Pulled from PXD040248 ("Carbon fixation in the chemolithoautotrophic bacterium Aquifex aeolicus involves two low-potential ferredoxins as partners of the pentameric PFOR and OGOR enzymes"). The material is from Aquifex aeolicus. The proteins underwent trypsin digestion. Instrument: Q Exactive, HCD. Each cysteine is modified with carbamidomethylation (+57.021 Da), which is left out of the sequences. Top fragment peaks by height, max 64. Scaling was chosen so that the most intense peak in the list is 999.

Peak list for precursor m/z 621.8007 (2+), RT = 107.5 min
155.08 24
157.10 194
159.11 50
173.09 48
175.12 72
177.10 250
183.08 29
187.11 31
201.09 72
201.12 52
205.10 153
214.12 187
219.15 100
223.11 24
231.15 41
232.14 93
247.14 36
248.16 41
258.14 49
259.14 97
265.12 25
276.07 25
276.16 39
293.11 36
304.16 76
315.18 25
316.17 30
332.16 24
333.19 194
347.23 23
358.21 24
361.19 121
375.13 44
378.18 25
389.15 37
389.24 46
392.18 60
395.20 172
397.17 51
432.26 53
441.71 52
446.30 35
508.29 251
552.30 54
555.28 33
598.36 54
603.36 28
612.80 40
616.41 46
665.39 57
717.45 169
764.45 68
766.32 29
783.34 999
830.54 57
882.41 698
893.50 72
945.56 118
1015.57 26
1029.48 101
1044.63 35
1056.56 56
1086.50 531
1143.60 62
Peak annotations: 783.34 y6 | 882.41 y7 | 1086.50 y9 | 508.29 y4 | 177.10 internal-GF-CO | 333.19 a4 | 157.10 b2 | 214.12 b3 | 395.20 y3 | 205.10 internal-GF | 361.19 b4 | 1029.48 y8 | 219.15 internal-FV-CO | 232.14 y2 | 304.16 internal-VGF | 175.12 y1 | 392.18 y6^2 | 441.71 y7^2 | 375.13 internal-VCD | 612.80 precursor-H2O^2 | 389.15 internal-CDI | 247.14 internal-FV | 766.32 y6-NH3 | 276.07 internal-CD | 378.18 y3-NH3
Suggested sequence: GVGFVCDIYGR
How sure: 99%
PTMs: only the fixed ones | Formula: C55H83N15O16S | Explained intensity: 70% | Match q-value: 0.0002 | From protein: Glutamate synthase [NADPH] large chain (gltB, O67512) | Protein positions: 9-19 | Species: Aquifex aeolicus | Specificity: one end was not made by the enzyme | Order not fixed by the main ion series: G1-V2, C6-D7